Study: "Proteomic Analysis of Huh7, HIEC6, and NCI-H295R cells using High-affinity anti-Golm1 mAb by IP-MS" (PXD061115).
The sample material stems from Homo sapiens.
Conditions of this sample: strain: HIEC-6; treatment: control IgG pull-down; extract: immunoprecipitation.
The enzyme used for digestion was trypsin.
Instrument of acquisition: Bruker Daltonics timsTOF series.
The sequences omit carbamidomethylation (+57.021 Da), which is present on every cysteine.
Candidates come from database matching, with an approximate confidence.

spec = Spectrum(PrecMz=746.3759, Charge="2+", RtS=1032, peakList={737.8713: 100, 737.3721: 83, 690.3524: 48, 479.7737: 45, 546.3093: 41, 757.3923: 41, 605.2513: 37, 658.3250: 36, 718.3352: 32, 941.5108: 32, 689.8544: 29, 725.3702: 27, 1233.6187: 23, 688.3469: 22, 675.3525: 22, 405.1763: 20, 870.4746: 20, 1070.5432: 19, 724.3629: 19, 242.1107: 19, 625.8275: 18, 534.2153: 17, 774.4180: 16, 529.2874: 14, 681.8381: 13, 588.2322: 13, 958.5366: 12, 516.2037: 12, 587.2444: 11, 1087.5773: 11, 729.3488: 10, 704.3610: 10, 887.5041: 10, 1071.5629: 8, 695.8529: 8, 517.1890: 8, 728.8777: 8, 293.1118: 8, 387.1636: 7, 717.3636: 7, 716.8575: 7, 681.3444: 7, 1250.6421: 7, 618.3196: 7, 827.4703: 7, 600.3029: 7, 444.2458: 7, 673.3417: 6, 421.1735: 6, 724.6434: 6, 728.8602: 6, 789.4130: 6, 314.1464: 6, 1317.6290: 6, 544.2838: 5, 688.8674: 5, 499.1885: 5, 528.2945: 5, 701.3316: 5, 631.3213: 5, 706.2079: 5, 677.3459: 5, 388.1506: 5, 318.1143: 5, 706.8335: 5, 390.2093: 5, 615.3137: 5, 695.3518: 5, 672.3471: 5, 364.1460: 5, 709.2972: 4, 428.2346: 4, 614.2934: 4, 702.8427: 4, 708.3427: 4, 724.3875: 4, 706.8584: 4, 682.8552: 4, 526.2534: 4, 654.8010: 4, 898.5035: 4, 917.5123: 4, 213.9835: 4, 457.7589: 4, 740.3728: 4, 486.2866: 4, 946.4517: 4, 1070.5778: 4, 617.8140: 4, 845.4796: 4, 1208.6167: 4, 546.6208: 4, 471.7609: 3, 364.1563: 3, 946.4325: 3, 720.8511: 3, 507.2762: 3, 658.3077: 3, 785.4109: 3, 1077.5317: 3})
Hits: {"(ac)-AQYEALVETNRR": "favoured"}
Observed mass: 1490.737 Da
Fragment annotation:
546.31	y4
675.35	y5
774.42	y6
887.50	y7
958.54	y8
479.77	y8++
1087.58	y9
1250.64	y10
625.83	y10++
689.85	y11++
242.11	b2
405.18	b3
534.22	b4
605.25	b5
718.34	b6
946.45	b8
1317.63	b11
428.23	y3-NH3
528.29	y4-H2O
529.29	y4-NH3
658.33	y5-NH3
757.39	y6-NH3
870.47	y7-NH3
941.51	y8-NH3
1070.54	y9-NH3
1233.62	y10-NH3
681.34	y11-NH3++
387.16	b3-H2O
388.15	b3-NH3
516.20	b4-H2O
517.19	b4-NH3
587.24	b5-H2O
588.23	b5-NH3
737.37	precursor-H2O++
737.87	precursor-NH3++
293.11	YE internal
364.15	YEA internal
690.35	y11++ isotope